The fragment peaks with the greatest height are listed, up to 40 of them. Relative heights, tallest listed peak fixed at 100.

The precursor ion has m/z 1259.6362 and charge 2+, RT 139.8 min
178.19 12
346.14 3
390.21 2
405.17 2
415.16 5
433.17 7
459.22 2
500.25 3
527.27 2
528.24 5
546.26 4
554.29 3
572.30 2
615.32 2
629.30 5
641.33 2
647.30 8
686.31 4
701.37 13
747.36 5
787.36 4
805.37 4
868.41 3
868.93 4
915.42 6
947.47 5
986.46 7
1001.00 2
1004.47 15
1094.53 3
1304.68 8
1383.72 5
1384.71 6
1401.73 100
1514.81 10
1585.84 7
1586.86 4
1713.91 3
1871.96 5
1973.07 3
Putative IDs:
1. (pyro)-QYASLTGTQALPPLFSLGYHQSR (0.99)
Modified residues: cyclisation to pyroglutamate on the N-terminus; Calculated monoisotopic mass: 2517.2652 Da; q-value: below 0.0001; Organism: Homo sapiens; Order taken from the database: Q1-A3, G7-T8, P13-L14, S16-L17, G18-Y19, Q21-R23
Peak assignments: 390.21 y3, 527.27 y4, 747.36 y6, 947.47 y8, 1094.53 y9, 1304.68 y11, 1401.73 y12, 701.37 y12(2+), 1514.81 y13, 1585.84 y14, 1713.91 y15, 1871.96 y17, 346.14 b3, 433.17 b4, 546.26 b5, 647.30 b6, 805.37 b8, 1004.47 b10, 1383.72 y12-18, 1384.71 y12-17, 415.16 b4-18, 528.24 b5-18, 629.30 b6-18, 686.31 b7-18, 787.36 b8-18, 915.42 b9-18, 986.46 b10-18

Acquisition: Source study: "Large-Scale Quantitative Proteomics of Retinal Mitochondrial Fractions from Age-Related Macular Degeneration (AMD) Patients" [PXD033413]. Species of origin: Homo sapiens. Conditions of this sample: material: retinal pigment epithelium, organelle-enriched fraction; clinical group: early AMD (Minnesota Grading System stage 2). The digestion used trypsin. Acquisition instrument: Orbitrap Fusion Lumos.